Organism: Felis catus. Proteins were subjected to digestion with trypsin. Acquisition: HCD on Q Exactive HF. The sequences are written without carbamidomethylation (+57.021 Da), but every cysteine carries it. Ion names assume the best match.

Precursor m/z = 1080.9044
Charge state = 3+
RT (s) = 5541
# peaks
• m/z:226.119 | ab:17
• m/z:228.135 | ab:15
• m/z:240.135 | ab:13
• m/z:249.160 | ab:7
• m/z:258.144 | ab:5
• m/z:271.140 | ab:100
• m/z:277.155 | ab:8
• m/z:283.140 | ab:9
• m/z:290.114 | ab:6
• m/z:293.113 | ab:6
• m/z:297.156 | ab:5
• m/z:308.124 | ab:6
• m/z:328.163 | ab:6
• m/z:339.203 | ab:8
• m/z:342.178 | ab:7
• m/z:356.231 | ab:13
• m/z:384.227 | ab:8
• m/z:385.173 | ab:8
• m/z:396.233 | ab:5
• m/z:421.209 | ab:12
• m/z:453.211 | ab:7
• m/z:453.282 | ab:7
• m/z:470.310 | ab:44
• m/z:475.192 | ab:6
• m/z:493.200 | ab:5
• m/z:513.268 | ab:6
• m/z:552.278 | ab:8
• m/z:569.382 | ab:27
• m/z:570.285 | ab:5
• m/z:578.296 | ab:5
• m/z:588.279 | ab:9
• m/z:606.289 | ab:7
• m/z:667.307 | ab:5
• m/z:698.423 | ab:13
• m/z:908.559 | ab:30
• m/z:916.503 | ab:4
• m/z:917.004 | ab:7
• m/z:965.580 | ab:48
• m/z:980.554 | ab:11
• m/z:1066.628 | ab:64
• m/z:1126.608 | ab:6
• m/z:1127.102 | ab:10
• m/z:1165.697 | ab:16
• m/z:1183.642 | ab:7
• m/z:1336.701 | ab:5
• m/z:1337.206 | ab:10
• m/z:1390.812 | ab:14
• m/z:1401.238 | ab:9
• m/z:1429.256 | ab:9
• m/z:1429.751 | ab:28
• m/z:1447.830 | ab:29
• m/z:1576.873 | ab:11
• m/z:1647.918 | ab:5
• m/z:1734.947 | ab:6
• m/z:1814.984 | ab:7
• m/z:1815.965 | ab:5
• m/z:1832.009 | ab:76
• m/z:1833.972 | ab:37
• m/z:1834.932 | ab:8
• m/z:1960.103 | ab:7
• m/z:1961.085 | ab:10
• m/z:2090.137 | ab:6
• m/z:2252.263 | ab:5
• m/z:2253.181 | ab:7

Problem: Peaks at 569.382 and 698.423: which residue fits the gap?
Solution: Subtraction gives 129.041, which matches the residue mass of glutamate (E) (129.043).

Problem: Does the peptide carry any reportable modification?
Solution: No modification to report.

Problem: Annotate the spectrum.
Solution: 470.31 -> y4 | 569.38 -> y5 | 698.42 -> y6 | 908.56 -> y8 | 965.58 -> y9 | 1066.63 -> y10 | 1165.70 -> y11 | 1390.81 -> y13 | 1447.83 -> y14 | 1576.87 -> y15 | 1647.92 -> y16 | 1734.95 -> y17 | 1832.01 -> y18 | 916.50 -> y18 2+ | 1960.10 -> y19 | 980.55 -> y19 2+ | 1126.61 -> y21 2+ | 1336.70 -> y25 2+ | 1429.26 -> y28 2+ | 271.14 -> b3 | 384.23 -> b4 | 356.23 -> y3-NH3 | 453.28 -> y4-NH3 | 1814.98 -> y18-NH3 | 552.28 -> b7-NH3 | 226.12 -> internal PQ | 228.14 -> internal NI | 240.14 -> internal EK-H2O | 249.16 -> internal YI-CO | 258.14 -> internal EK | 277.16 -> internal YI | 283.14 -> internal GPQ | 290.11 -> internal GSY-H2O | 293.11 -> internal YE | 308.12 -> internal GSY | 342.18 -> internal NIGG | 385.17 -> internal PSAE | 421.21 -> internal YEK | 917.00 -> y18 2+ iso1 | 1127.10 -> y21 2+ iso1 | 1337.21 -> y25 2+ iso1 | 1429.75 -> y28 2+ iso1

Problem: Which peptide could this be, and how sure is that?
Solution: GVNIGGAGSYIYEKPSAEGPQVTGPIEVPVVR, firm

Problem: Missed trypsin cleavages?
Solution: None present.